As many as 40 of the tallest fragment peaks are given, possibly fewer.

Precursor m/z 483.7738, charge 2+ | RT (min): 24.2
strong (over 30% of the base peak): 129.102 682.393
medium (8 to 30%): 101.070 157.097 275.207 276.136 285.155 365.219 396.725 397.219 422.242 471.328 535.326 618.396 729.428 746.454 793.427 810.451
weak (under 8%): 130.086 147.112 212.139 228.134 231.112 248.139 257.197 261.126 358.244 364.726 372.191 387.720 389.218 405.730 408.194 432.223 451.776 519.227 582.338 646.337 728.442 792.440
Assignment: GVQFLM[Oxidation]KK
Estimated probability: 0.99
Monoisotopic mass: 965.5368 Da; Error: -3.9 ppm; Intensity explained: 80%; Bond coverage: 6 of 7; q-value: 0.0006; Source protein: Dihydrolipoyl dehydrogenase (Fjoh_4676, A5FAU2); Organism: Flavobacterium johnsoniae; Precursor neutral mass: 965.533 Da
Peak identities: 147.112 is y(1)+ | 275.207 is y(2)+ | 422.242 is y(3)+ | 535.326 is y(4)+ | 682.393 is y(5)+ | 810.451 is y(6)+ | 405.730 is y(6)++ | 157.097 is b(2)+ | 285.155 is b(3)+ | 432.223 is b(4)+ | 130.086 is y(1)-NH3+ | 257.197 is y(2)-H2O+ | 358.244 is y(3)-CH4SO+ | 471.328 is y(4)-CH4SO+ | 618.396 is y(5)-CH4SO+ | 746.454 is y(6)-CH4SO+ | 793.427 is y(6)-NH3+ | 397.219 is y(6)-NH3++ | 129.102 is a(2)+ | 451.776 is prec-CH4SO++ | 228.134 is internal-VQ | 261.126 is internal-LM[Oxidation] | 276.136 is internal-M[Oxidation]K | 389.218 is internal-QFL | 408.194 is internal-FLM[Oxidation] | 101.070 is imm(Q)

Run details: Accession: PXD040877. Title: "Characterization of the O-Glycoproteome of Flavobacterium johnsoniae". Species sampled: Flavobacterium johnsoniae UW101. Conditions of this sample: strain: UW101; extract: SDS-PAGE gel bands, trypsin digest. Digestion enzyme: trypsin. The instrument was Orbitrap Fusion Lumos.